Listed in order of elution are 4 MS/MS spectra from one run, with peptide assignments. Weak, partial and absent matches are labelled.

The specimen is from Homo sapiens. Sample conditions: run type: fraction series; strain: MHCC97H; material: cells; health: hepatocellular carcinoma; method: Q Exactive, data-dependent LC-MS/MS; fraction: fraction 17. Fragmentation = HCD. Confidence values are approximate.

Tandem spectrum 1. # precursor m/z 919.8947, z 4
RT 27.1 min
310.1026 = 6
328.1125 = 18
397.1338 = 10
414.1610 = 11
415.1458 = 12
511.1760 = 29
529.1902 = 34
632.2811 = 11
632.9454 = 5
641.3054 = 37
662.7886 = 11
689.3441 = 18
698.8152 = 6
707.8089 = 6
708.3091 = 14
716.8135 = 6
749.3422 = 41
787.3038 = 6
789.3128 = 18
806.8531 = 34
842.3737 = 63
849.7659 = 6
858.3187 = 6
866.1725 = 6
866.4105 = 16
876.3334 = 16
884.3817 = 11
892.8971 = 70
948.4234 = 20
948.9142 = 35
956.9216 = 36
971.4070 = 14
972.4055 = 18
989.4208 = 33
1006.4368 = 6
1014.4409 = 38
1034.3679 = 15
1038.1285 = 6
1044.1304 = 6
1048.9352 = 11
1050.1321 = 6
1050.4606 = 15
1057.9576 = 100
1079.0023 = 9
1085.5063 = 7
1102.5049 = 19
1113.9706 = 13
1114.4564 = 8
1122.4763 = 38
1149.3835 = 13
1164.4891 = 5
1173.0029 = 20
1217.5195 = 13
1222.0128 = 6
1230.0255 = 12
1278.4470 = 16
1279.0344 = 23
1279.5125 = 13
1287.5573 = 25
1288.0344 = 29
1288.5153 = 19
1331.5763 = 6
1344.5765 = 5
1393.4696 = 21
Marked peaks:
* 310.1026 = b3-H2O
* 328.1125 = b3
* 397.1338 = b4-H2O
* 414.1610 = PDSN internal
* 415.1458 = b4
* 511.1760 = b5-H2O
* 529.1902 = b5
* 641.3054 = y11++
* 698.8152 = y12++
* 749.3422 = y13++
* 789.3128 = b7
* 806.8531 = y14++
* 842.3737 = y15++
* 858.3187 = b8-H2O
* 876.3334 = b8
* 884.3817 = y16-NH3++
* 892.8971 = y16++
* 948.4234 = y17-NH3++
* 956.9216 = y17++
* 971.4070 = b9-H2O
* 972.4055 = b9-H2O 13C
* 989.4208 = b9
* 1014.4409 = y18++
* 1057.9576 = y19++
* 1102.5049 = b10
* 1113.9706 = y20-NH3++
* 1122.4763 = y20++
* 1164.4891 = y21-NH3++
* 1173.0029 = y21++
* 1217.5195 = b11
* 1230.0255 = y22++
* 1279.0344 = y23-NH3++
* 1331.5763 = b12
Candidates:
1. DPDSNPYSLLDNTESDQTADTDASESHHSTNRR selected as M+1 (60%)
2. DPDSNPYSLLDN[Deamidated]TESDQTADTDASESHHSTNRR (30%)
The extra dalton could be deamidation or an isotope peak.
Species: Homo sapiens

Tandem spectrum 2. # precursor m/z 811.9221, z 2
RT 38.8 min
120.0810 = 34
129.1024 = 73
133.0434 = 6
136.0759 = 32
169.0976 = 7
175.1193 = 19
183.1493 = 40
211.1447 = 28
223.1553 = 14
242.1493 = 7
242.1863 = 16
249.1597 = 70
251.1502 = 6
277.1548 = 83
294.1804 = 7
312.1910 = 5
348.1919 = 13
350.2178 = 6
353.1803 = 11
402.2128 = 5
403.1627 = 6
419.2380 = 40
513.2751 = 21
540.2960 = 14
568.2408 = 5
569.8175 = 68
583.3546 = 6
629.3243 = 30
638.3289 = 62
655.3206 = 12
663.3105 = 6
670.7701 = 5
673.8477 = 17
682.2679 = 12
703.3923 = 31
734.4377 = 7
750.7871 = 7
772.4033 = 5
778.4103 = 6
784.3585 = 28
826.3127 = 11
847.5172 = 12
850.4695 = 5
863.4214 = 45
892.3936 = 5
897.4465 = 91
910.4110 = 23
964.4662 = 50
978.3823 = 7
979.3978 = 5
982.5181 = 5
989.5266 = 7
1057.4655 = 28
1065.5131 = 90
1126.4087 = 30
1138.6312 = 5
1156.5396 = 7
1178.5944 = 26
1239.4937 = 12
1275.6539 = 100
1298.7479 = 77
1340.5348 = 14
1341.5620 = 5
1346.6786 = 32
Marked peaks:
* 120.0810 = Imm-F
* 133.0434 = Imm-C(cam)
* 136.0759 = Imm-Y
* 169.0976 = AP internal
* 175.1193 = y1
* 183.1493 = PL-CO internal
* 211.1447 = PL internal
* 249.1597 = a2
* 277.1548 = b2
* 294.1804 = PLT-H2O internal
* 312.1910 = PLT internal
* 348.1919 = b3
* 402.2128 = y3-NH3
* 419.2380 = y3
* 629.3243 = y11-H2O++
* 638.3289 = y11++
* 673.8477 = y12++
* 703.3923 = y6
* 863.4214 = y7
* 964.4662 = y8
* 1065.5131 = y9
* 1178.5944 = y10
* 1275.6539 = y11
* 1346.6786 = y12
Candidates:
1. YLAPLTTC[Carbamidomethyl]GNLPFR (99%)
Species: Homo sapiens
Order not shown by the fragments: Y1-L2, G9-L11, P12-F13

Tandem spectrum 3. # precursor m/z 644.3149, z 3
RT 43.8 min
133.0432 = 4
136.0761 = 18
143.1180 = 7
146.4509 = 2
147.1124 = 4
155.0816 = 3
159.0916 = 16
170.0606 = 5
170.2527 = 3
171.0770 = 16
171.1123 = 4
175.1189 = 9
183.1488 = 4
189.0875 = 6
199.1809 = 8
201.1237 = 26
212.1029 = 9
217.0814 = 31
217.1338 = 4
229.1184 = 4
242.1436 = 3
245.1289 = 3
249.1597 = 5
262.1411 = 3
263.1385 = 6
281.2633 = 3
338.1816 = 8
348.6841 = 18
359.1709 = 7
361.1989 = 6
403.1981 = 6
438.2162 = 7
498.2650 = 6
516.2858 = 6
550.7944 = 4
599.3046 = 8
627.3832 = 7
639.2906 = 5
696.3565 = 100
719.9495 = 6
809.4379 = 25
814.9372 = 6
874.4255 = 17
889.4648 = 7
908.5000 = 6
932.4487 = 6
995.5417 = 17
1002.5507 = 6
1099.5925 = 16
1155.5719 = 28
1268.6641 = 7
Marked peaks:
* 133.0432 = Imm-C(cam)
* 159.0916 = Imm-W
* 175.1189 = y1
* 189.0875 = a2
* 212.1029 = PN internal
* 217.0814 = b2
* 348.6841 = y5++
* 359.1709 = PNF internal
* 361.1989 = y2
* 599.3046 = y4
* 696.3565 = y5
* 809.4379 = y6
* 908.5000 = y7
* 995.5417 = y8
* 1155.5719 = y9
* 1268.6641 = y10
Candidates:
1. TDSPNFLC[Carbamidomethyl]SVLPTHWR selected as M+1 (90%)
Species: Homo sapiens
Order not shown by the fragments: T1-D2, S3-F6, T13-H14

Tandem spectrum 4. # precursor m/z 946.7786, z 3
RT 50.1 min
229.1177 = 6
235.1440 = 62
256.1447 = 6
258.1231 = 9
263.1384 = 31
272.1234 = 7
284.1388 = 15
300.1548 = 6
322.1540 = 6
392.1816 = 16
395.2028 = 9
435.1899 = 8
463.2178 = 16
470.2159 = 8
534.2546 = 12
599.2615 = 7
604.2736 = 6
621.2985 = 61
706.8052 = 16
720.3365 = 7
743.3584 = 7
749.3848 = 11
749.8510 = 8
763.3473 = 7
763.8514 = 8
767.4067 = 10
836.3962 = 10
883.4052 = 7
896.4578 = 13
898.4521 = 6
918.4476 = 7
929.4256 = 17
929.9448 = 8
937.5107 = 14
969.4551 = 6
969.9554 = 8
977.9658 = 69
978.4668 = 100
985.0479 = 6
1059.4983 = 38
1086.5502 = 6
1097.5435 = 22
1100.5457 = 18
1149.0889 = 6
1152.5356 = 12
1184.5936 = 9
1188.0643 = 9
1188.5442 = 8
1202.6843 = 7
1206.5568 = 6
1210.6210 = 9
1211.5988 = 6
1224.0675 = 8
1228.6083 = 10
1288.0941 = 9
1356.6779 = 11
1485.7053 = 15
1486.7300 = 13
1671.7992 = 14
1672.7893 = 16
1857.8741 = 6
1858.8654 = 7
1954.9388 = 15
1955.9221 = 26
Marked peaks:
* 229.1177 = VE internal
* 235.1440 = a2
* 256.1447 = PW-CO internal
* 258.1231 = AW internal
* 263.1384 = b2
* 272.1234 = EAA internal
* 284.1388 = PW internal
* 300.1548 = VEA internal
* 392.1816 = b3
* 395.2028 = y3
* 463.2178 = b4
* 470.2159 = PWW internal
* 534.2546 = b5
* 599.2615 = PWWE internal
* 604.2736 = y5-NH3
* 621.2985 = y5
* 720.3365 = b6
* 743.3584 = y12++
* 749.3848 = y6
* 836.3962 = y13++
* 883.4052 = b7
* 896.4578 = y7
* 929.4256 = y14++
* 969.4551 = y15-NH3++
* 969.9554 = y15-NH3++ 13C
* 977.9658 = y15++
* 978.4668 = y15++ 13C
* 1059.4983 = y16++
* 1100.5457 = y9
* 1152.5356 = y17++
* 1188.0643 = y18++
* 1211.5988 = y10-NH3
* 1228.6083 = y10
* 1288.0941 = y20++
* 1356.6779 = y11
* 1485.7053 = y12
* 1671.7992 = y13
* 1672.7893 = y13 13C
* 1857.8741 = y14
* 1858.8654 = y14 13C
* 1954.9388 = y15
Candidates:
1. YVEAAWYPWWEQQGFFKPEYGR selected as M+1 (90%)
Species: Homo sapiens
Order not shown by the fragments: Y1-V2, G14-F15, P18-E19, Y20-R22